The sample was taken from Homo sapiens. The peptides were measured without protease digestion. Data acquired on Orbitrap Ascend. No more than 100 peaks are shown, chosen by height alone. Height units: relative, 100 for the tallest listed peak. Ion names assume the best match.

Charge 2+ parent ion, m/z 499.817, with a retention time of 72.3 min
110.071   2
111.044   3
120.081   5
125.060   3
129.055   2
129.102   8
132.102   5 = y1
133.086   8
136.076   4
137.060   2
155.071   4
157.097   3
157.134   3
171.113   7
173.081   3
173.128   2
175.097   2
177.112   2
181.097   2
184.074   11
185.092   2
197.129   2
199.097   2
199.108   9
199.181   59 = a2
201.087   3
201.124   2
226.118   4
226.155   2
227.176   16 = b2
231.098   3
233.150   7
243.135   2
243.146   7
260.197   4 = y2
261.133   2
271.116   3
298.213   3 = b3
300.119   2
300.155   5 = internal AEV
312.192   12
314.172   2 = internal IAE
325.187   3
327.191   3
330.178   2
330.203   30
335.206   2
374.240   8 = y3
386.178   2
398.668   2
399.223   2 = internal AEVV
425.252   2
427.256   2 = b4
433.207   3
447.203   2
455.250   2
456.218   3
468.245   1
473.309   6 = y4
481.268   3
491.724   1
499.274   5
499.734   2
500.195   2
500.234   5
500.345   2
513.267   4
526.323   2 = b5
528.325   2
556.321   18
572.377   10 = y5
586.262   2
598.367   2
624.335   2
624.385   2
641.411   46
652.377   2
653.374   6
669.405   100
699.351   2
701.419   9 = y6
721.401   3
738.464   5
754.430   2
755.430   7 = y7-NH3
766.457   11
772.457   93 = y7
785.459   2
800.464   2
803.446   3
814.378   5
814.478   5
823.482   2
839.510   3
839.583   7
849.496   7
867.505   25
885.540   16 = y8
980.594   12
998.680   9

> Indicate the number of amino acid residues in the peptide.
9 residues long.

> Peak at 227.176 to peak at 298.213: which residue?
A gap of 71.037 fits alanine (A), residue mass 71.037.

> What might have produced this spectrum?
IIAEVVNKI (confidence 99%)
Likely also present: ALRSQLPTL, charge 2, m/z 499.80; its peaks: 233.150 = y2; 330.203 = y3; 556.321 = b5; 669.405 = b6; 766.457 = b7; 814.478 = y7; 867.505 = b8